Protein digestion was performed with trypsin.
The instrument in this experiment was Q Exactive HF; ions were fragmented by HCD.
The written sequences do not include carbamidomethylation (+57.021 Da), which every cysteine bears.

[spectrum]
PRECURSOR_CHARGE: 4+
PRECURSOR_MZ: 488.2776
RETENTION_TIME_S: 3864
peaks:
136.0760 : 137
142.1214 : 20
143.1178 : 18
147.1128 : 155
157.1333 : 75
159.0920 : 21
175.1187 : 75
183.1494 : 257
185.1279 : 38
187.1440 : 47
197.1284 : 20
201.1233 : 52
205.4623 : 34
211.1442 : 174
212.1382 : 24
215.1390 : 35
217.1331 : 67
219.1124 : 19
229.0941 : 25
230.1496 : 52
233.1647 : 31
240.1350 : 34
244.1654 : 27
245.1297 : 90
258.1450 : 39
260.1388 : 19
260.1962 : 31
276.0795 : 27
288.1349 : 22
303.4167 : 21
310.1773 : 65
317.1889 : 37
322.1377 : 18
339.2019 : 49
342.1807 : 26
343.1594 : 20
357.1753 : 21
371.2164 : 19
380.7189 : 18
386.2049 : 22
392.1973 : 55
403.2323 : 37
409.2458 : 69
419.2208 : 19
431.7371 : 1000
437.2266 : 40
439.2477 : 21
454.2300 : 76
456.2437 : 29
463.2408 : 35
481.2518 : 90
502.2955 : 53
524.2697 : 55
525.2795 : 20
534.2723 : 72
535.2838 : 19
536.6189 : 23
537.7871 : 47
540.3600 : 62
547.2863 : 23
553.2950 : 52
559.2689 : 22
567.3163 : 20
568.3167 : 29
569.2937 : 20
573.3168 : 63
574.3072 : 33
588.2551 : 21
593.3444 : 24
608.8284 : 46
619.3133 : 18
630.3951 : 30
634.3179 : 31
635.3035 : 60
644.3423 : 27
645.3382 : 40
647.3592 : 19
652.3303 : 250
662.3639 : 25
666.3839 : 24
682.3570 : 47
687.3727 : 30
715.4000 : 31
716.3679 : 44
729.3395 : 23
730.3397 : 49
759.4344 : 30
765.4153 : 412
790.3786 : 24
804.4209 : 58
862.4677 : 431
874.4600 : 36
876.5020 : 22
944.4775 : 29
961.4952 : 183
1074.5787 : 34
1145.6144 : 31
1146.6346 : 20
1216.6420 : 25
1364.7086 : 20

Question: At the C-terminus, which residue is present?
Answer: Lysine, symbol K.

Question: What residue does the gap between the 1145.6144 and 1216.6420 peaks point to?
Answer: The gap comes to 71.0276. The residue that fits is alanine (A), residue mass 71.0371.

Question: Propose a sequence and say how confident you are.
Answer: ITKPFFAAISDEKVQQK, 99%

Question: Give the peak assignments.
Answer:
ion	m/z
y1	147.1128
a2	187.1440
b2-H2O	197.1284
b2	215.1390
y2-NH3	258.1450
y6-H2O^2+	371.2164
y3-NH3	386.2049
internal PFF	392.1973
y3	403.2323
y8^2+	481.2518
y4	502.2955
internal PFFAA	534.2723
y14^3+	536.6189
y9^2+	537.7871
y10^2+	573.3168
y11^2+	608.8284
y5	630.3951
internal PFFAAI	647.3592
b12-NH3^2+	652.3303
y12^2+	682.3570
b13-NH3^2+	716.3679
y6	759.4344
b14-H2O^2+	765.4153
y14^2+	804.4209
y7	874.4600
b8	876.5020
y8-NH3	944.4775
y8	961.4952
y9	1074.5787
y10	1145.6144
y11	1216.6420

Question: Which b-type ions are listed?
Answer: b2 and b8.

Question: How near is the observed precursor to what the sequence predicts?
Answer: theoretical_mz=488.2728; error=+9.8 ppm.

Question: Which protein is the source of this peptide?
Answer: HEAT repeat-containing protein 1 (HEATR1, Q9H583), residues 1110 to 1126.